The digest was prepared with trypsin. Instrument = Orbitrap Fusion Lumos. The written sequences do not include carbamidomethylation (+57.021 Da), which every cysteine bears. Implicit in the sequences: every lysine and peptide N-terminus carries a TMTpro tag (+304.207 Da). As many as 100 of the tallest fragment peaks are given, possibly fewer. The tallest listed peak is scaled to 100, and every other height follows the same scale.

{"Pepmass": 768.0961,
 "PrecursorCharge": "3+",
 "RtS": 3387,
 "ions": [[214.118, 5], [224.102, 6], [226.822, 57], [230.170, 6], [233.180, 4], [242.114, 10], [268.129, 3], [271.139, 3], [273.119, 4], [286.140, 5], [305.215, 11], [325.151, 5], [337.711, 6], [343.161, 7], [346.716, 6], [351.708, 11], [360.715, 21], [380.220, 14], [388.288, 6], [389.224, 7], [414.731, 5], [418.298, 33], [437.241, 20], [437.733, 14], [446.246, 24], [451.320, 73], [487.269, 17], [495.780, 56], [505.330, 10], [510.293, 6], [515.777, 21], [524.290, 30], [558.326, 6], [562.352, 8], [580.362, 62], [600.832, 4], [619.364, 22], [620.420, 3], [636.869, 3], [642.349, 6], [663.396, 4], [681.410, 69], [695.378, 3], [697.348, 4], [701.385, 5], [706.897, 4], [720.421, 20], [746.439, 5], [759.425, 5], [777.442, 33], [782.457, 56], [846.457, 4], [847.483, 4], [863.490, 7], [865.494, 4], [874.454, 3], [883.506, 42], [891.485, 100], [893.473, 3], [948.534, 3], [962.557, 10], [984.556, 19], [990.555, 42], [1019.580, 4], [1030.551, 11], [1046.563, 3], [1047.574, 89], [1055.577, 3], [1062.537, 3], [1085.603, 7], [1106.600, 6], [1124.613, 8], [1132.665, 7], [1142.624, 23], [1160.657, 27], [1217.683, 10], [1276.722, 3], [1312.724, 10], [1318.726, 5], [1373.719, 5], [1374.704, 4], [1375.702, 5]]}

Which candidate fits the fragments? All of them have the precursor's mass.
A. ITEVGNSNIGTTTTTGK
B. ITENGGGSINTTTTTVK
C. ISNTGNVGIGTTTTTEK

C, peptide ISNTGNVGIGTTTTTEK.

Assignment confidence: near certain, 99%
Ion assignments:
  214.118 int NV
  271.139 int GNV
  273.119 int NTG
  305.215 tag ion
  418.298 b1
  451.320 y1
  505.330 b2
  562.352 y2-H2O
  580.362 y2
  663.396 y3-H2O
  681.410 y3
  720.421 b4
  759.425 b5-H2O
  777.442 b5
  782.457 y4
  863.490 a6
  865.494 y5-H2O
  874.454 b6-NH3
  883.506 y5
  891.485 b6
  962.557 a7
  984.556 y6
  990.555 b7
  1019.580 a8
  1030.551 b8-NH3
  1047.574 b8
  1085.603 y7
  1124.613 y8-H2O
  1132.665 a9
  1142.624 y8
  1160.657 b9
  1217.683 b10
  1312.724 y10
  1318.726 b11